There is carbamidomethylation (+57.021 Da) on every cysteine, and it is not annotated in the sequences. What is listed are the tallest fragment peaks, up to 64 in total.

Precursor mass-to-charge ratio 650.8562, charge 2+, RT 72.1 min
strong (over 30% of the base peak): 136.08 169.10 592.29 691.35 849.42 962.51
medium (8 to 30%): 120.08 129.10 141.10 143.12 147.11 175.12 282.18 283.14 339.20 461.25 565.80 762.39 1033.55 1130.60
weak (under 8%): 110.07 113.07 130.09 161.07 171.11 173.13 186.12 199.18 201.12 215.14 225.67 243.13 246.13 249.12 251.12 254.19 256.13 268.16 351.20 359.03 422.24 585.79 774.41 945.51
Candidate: GIPAISAVMGTQR 99%
Modifications: none
Calculated mass: 1299.6969 Da
Cleavages seen: 9 of 12
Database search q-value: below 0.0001
Source protein: Methyltransferase PMT27 (A0A3Q7F9C1)
Protein's organism: Solanum lycopersicum
Matched peaks: {"141.10": "internal-PA-CO", "143.12": "a2", "169.10": "internal-PA", "171.11": "b2", "173.13": "internal-IS-CO", "175.12": "y1", "201.12": "internal-IS", "268.16": "b3", "282.18": "internal-IPA", "339.20": "b4", "461.25": "y4", "565.80": "y11 2+", "592.29": "y5", "691.35": "y6", "762.39": "y7", "849.42": "y8", "962.51": "y9", "1033.55": "y10", "1130.60": "y11"}

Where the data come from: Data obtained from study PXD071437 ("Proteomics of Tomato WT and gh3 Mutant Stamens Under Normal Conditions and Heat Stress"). Taxonomy: Solanum lycopersicum. Proteomes of tomato Micro-Tom wild type and gh3 mutant stamens are compared. Stamens from 10 mm buds were sampled under normal conditions and after 5 days of heat stress. The design tests genotype and heat effects. Conditions of this sample: strain: Micro-Tom; material: stamens from 10 mm floral buds. Protease used: trypsin. The mass spectrometer was Q Exactive.